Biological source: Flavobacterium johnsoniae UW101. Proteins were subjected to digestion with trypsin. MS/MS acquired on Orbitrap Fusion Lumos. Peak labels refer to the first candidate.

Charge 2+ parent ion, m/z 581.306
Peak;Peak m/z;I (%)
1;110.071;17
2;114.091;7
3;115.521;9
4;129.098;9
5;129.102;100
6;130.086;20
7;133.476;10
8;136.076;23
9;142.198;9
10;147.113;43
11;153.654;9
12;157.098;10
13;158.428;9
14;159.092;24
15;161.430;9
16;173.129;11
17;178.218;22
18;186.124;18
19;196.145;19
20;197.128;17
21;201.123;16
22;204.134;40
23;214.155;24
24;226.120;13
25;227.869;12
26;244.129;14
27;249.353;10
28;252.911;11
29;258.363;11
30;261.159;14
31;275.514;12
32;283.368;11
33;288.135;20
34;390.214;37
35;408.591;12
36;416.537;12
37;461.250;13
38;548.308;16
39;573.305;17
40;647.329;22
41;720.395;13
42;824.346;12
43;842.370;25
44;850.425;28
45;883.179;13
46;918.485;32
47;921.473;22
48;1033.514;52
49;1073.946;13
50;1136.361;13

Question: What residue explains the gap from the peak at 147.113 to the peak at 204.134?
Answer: Here the gap is 57.021, a match for glycine (G) with its residue mass of 57.021.

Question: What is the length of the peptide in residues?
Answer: The peptide is 10 residues long.

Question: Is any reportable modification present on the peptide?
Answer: Modifications to report: none.

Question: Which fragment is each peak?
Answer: 147.113: y1+ +K | 204.134: y2+ +G | 390.214: y3+ +W | 461.250: y4+ +A | 647.329: y5+ +W | 918.485: y8+ +GTL | 1033.514: y9+ +D | 244.129: b2+ +KD | 129.102: y1-H2O+ | 130.086: y1-NH3+ | 186.124: y2-H2O+ | 226.120: b2-H2O+ | 159.092: imm(W)

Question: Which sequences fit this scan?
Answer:
1) KDGTLWAWGK, high

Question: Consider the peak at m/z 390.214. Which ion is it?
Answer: The signal at m/z 390.214 corresponds to y3+, namely the last 3 residues (WGK), charge 1+.

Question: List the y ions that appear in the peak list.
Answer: y1, y2, y3, y4, y5, y8 and y9.